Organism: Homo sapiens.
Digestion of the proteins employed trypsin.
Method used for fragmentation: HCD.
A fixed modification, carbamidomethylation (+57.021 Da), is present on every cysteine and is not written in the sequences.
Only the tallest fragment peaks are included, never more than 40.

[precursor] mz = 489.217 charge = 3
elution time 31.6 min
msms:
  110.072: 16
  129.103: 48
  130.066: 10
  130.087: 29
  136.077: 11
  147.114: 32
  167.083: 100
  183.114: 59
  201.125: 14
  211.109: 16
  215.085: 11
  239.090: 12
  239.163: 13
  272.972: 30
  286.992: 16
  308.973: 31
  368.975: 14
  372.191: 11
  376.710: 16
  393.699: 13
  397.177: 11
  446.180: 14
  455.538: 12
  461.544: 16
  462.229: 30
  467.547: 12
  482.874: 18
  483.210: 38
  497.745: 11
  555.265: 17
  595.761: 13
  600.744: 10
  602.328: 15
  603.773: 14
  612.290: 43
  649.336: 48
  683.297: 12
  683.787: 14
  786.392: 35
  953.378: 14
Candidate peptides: {"(pyro)-QMNDAHHGGWTTK": 0.99}
Modifications: cyclisation to pyroglutamate on the N-terminus
Calculated mass: 1464.6204 Da
Observed mass: 1464.629 Da
Order taken from the database: Q1-M2, G8-T12
Annotation: 110.072 immonium H; 129.103 y1-H2O+; 130.087 y1-NH3+; 147.114 y1+; 215.085 a2+; 393.699 y7++; 462.229 y8++; 483.210 precursor-H2O+++; 497.745 y9++; 555.265 y10++; 600.744 b11-H2O++; 603.773 y11-NH3++; 612.290 y11++; 649.336 y6+; 786.392 y7+